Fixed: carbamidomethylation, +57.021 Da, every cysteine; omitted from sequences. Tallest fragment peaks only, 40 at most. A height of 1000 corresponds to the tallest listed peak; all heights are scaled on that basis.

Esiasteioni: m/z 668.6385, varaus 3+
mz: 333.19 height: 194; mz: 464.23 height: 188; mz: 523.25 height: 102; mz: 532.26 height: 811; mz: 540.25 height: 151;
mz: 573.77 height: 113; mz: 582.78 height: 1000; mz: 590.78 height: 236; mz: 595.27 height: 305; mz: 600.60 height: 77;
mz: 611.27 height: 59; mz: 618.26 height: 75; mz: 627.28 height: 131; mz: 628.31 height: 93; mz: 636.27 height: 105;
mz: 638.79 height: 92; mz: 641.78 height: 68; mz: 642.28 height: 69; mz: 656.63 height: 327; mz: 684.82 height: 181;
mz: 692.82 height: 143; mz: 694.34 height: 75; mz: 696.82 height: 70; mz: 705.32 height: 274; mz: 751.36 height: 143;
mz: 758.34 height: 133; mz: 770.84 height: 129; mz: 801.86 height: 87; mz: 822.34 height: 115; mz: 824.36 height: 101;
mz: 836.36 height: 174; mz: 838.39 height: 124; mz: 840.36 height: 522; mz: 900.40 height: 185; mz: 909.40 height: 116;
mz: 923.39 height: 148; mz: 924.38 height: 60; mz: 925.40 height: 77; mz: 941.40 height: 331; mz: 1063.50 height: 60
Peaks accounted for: y3 at 333.19, y4 at 464.23, y5 at 595.27, y6 at 694.34, y7 at 751.36, y8 at 838.39, y10 at 1063.50, y10++ at 532.26, y11++ at 582.78, y13++ at 684.82, y14++ at 758.34, y15++ at 801.86, y17++ at 909.40, b6 at 636.27, b8 at 840.36, b9 at 941.40, y10-H2O++ at 523.25, y11-H2O++ at 573.77, y17-H2O++ at 900.40, b6-H2O at 618.26, b8-H2O at 822.34, b9-H2O at 923.39, b9-NH3 at 924.38
Candidate peptides: {"SVNTSM(+15.99)GFTPQSGVMMGTR": "99%"}
Mods: oxidation on M6; Theoretical neutral mass: 2002.8911 Da; Share of listed intensity explained: 70%; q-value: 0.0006; Precursor neutral mass: 2002.894 Da; Stretches of unproven order: S1-V2, N3-T4, G7-F8, P10-Q11, G17-R19

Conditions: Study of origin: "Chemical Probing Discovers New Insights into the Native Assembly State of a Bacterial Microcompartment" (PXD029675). Derived from Salmonella enterica subsp. enterica serovar Typhimurium str. LT2. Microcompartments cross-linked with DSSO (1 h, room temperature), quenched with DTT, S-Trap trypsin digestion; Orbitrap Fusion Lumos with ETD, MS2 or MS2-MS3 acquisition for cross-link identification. Experimental condition: strain: LT2; treatment: DSSO cross-linker. Protein cleavage by trypsin. MS/MS on Orbitrap Fusion Lumos, fragmentation by CID.